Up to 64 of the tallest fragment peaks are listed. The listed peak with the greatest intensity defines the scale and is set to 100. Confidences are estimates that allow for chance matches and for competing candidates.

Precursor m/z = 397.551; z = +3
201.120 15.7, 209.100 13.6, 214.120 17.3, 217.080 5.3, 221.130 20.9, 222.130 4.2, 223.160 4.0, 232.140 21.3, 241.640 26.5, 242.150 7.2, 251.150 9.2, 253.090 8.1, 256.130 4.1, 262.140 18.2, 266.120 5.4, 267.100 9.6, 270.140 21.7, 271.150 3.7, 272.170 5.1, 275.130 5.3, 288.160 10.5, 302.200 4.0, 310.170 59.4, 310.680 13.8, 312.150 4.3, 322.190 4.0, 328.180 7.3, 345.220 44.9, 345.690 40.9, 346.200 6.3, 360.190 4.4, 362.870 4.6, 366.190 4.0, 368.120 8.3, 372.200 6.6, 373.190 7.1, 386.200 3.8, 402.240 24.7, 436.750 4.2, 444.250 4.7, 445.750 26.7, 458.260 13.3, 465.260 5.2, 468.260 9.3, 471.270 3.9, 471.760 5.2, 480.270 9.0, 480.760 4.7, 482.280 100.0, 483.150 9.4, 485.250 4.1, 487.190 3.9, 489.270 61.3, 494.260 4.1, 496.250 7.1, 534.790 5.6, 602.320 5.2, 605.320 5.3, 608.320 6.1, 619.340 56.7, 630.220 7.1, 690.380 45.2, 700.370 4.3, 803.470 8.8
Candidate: NVSSLAHHLGR (almost certain, 99%)
Chemical formula: C50H83N19O15; Explained intensity: 60%; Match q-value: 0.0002; Measured neutral mass: 1189.631 Da; Order not fixed by the main ion series: N1-V2, G10-R11
Peak labels: 232.140 = y2, 345.220 = y3, 482.280 = y4, 619.340 = y5, 310.170 = y5++, 690.380 = y6, 345.690 = y6++, 803.470 = y7, 402.240 = y7++, 445.750 = y8++, 489.270 = y9++, 214.120 = b2, 465.260 = y4-NH3, 602.320 = y5-NH3, 436.750 = y8-H2O++, 480.270 = y9-H2O++, 480.760 = y9-NH3++, 251.150 = HL internal

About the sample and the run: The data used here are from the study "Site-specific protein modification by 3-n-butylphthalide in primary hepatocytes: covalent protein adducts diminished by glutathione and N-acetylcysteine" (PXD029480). The material is from Rattus norvegicus. The protein sample was treated with trypsin for digestion. Instrument = Q Exactive HF-X.